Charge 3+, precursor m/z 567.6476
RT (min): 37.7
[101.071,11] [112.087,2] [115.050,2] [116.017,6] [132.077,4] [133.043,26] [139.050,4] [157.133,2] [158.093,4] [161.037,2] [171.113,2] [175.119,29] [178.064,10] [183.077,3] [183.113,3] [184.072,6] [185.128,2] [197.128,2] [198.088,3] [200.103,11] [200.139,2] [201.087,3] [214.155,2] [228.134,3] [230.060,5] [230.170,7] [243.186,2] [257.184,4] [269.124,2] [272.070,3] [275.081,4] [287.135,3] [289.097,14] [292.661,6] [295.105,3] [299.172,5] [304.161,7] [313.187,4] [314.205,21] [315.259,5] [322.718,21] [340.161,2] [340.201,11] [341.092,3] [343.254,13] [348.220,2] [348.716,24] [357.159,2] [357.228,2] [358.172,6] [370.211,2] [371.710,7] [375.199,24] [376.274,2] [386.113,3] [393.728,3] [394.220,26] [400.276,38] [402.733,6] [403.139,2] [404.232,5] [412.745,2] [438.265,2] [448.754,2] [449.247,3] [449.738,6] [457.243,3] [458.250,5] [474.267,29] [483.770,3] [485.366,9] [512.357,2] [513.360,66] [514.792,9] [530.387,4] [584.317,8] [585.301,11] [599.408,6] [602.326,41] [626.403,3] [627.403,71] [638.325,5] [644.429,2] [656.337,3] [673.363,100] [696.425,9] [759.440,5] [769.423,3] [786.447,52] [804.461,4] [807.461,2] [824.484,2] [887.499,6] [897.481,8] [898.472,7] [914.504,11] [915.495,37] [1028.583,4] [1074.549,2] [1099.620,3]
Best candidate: (+229.16)-IGLNC(+57.02)QLAQVAER, 99%
Chemical formula: C69[13C]4H126N21[15N]O22S | Calculated monoisotopic mass: 1699.9242 Da | Backbone bonds with an ion: 12 of 12 | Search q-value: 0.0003 | From protein: Beta-galactosidase (lacZ, P00722) | Organism: Escherichia coli | Neutral mass: 1699.921 Da
Assigned peaks: 101.071 [imm(Q)]; 112.087 [imm(R-NH3)]; 133.043 [imm(C(cam))]; 157.133 [int LA-CO]; 158.093 [y1-NH3+]; 171.113 [int GL]; 175.119 [y1+]; 183.077 [int AE-H2O]; 185.128 [int LA]; 200.103 [int AQ]; 200.139 [int LN-CO]; 201.087 [int AE]; 228.134 [int LN]; 230.170 [intact tag]; 275.081 [int NC(+57.02)]; 287.135 [y2-NH3+]; 289.097 [int C(+57.02)Q]; 292.661 [y5-H2O++]; 299.172 [int AQV]; 304.161 [y2+]; 313.187 [int QLA]; 315.259 [a1+]; 343.254 [b1+]; 358.172 [y3-NH3+]; 370.211 [int AQVA]; 375.199 [y3+]; 393.728 [y7++]; 400.276 [b2+]; 403.139 [int NC(+57.02)Q]; 448.754 [y8-H2O++]; 449.247 [y8-NH3++]; 457.243 [y4-NH3+]; 474.267 [y4+]; 485.366 [a3+]; 513.360 [b3+]; 584.317 [y5-H2O+]; 585.301 [y5-NH3+]; 599.408 [a4+]; 602.326 [y5+]; 627.403 [b4+]; 656.337 [y6-NH3+]; 673.363 [y6+]; 769.423 [b5-H2O+]; 786.447 [y7+]; 887.499 [a6+]; 897.481 [b6-H2O+]; 898.472 [b6-NH3+]; 914.504 [y8+]; 915.495 [b6+]; 1028.583 [b7+]; 1099.620 [b8+]

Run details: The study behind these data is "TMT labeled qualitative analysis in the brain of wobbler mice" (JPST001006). Sample organism: Mus musculus. The study compares brain proteomes of wobbler mice, a model of amyotrophic lateral sclerosis (ALS), with wild-type littermates. Samples were TMT-labelled, pooled and fractionated at high pH; each run is one fraction of the pooled mixture. Brain proteins digested, TMT-labelled, pooled, high-pH reversed-phase fractionated; LC-MS/MS on Q Exactive. Experimental condition: material: brain; tmt mix: wobbler and wild type; fraction: 12. Protein digestion was performed with trypsin. Acquisition instrument: Q Exactive.